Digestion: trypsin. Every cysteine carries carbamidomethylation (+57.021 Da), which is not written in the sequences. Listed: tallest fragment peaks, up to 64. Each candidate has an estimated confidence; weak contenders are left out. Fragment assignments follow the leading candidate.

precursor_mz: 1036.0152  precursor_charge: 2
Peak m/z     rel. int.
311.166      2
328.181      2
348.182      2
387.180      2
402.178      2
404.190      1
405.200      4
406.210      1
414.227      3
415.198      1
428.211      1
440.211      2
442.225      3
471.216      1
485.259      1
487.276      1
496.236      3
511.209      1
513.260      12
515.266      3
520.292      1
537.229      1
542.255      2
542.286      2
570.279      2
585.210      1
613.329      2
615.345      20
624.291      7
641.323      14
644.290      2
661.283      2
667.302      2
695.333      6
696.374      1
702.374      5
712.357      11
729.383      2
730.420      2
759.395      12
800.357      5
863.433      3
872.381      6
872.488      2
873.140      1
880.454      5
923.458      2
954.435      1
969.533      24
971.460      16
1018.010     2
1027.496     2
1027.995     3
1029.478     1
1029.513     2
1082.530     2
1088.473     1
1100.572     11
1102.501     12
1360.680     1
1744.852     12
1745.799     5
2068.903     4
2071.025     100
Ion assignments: 348.182 [y3 +SNK] | 405.200 [y4 +G] | 615.345 [y6 +PI] | 702.374 [y7 +S] | 759.395 [y8 +G] | 872.488 [y9 +L] | 969.533 [y10 +P] | 1100.572 [y11 +M] | 328.181 [b3 +DLV] | 442.225 [b4 +N] | 513.260 [b5 +A] | 570.279 [b6 +G] | 641.323 [b7 +A] | 712.357 [b8 +A] | 872.381 [b9 +C] | 971.460 [b10 +V] | 1102.501 [b11 +M] | 542.286 [y11-17^2] | 863.433 [y18-18^2] | 496.236 [b5-17] | 624.291 [b7-17] | 695.333 [b8-17] | 954.435 [b10-17] | 613.329 [a7] | 1027.496 [precursor-17^2] | 2071.025 [precursor] | 402.178 [internal AACV] | 1027.995 [precursor-17^2+i]
Possible peptides:
- DLVNAGAACVMPLGSPIGSNK 0.99
Chemical formula: C87H147N25O29S2
Monoisotopic mass: 2070.0238 Da
Error: -3.8 ppm
Cleavages seen: 15 of 20
Precursor neutral mass: 2070.016 Da
Residues the ladder does not order: D1-V3, P16-I17, S19-K21